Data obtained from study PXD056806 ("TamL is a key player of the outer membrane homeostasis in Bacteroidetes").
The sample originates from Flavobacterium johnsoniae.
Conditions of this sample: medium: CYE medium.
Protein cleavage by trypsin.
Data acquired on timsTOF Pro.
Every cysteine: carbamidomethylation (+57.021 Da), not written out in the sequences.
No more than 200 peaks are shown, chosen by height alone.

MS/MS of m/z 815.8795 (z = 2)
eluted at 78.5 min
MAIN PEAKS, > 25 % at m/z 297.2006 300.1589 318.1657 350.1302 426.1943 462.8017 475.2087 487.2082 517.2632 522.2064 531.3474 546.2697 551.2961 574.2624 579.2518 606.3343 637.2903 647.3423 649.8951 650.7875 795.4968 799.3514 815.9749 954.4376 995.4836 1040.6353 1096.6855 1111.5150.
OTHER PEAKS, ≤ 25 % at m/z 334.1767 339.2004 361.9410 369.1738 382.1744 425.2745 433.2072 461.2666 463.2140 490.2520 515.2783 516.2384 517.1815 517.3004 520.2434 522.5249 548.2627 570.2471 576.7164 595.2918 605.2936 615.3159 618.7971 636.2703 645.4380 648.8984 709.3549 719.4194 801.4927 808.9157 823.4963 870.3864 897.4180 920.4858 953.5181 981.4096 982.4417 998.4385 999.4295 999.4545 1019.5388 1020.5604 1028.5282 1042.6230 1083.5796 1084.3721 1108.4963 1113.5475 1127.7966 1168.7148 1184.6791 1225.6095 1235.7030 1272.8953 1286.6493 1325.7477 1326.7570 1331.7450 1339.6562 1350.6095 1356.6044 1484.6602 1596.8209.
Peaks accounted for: 799.3514 (y6) | 1111.5150 (y9) | 579.2518 (y4) | 995.4836 (b9) | 520.2434 (b5) | 1484.6602 (b13) | 981.4096 (y8-17) | 615.3159 (b6-18) | 998.4385 (y8) | 636.2703 (y5) | 1339.6562 (y11) | 870.3864 (y7)
Candidate sequences: {"GAYDLLQAYGDWMK": 0.90}
Modifications: none; Calculated mass: 1629.7497 Da; Error: -3.2 ppm; Cleavages seen: 8 of 13; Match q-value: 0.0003; Protein: alpha-L-fucosidase (Fjoh_2040, A5FIA5); Location: 376-389; Species: Flavobacterium johnsoniae; Observed mass: 1629.744 Da; Order not fixed by the main ion series: G1-Y3, D4-L5, D11-M13